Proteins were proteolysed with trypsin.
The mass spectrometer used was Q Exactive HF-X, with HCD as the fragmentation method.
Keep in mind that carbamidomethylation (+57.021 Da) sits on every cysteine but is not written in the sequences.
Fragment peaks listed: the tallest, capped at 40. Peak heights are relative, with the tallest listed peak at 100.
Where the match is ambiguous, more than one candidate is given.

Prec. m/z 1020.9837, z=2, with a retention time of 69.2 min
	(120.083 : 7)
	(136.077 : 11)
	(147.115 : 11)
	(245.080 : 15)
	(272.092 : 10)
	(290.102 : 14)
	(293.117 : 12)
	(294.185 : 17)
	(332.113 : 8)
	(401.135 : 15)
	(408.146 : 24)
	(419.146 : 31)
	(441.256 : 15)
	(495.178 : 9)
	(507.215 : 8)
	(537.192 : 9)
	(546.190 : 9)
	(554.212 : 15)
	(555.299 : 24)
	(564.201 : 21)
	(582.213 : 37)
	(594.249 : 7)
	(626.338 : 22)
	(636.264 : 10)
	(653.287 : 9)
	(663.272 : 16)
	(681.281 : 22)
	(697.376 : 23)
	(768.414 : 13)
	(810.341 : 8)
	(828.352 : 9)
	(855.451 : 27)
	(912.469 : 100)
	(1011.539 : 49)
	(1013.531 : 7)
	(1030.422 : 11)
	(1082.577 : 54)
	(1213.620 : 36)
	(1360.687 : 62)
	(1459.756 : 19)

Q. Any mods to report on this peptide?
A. No.

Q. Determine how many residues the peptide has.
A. 19 amino acid residues.

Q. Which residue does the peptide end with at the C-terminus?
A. Residue: lysine (K).

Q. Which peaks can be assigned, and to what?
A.
| m/z | ion |
|---|---|
| 120.083 | Imm-F |
| 136.077 | Imm-Y |
| 147.115 | y1 |
| 245.080 | internal-DE |
| 272.092 | b3-H2O |
| 290.102 | b3 |
| 293.117 | internal-EY |
| 294.185 | y2 |
| 332.113 | internal-SDE |
| 401.135 | b4-H2O |
| 408.146 | internal-DEY |
| 419.146 | b4 |
| 441.256 | y3 |
| 495.178 | internal-SDEY |
| 507.215 | internal-DEYV |
| 554.212 | a5 |
| 555.299 | y4 |
| 564.201 | b5-H2O |
| 582.213 | b5 |
| 626.338 | y5 |
| 653.287 | a6 |
| 663.272 | b6-H2O |
| 681.281 | b6 |
| 697.376 | y6 |
| 768.414 | y7 |
| 810.341 | b7-H2O |
| 828.352 | b7 |
| 855.451 | y8 |
| 912.469 | y9 |
| 1011.539 | y10 |
| 1082.577 | y11 |
| 1213.620 | y12 |
| 1360.687 | y13 |
| 1459.756 | y14 |

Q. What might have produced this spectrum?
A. SSDEYVFMAVGSAAANFFK
Assignment confidence: 0.99
Lower-ranked matches: n/a

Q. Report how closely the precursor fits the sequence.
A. By calculation the m/z is 1020.9722, which means an error of +11.2 ppm.

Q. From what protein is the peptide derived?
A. ATP synthase gamma chain (atpG, A0AAW8R6J2, Carnobacterium divergens), residues 126 to 144.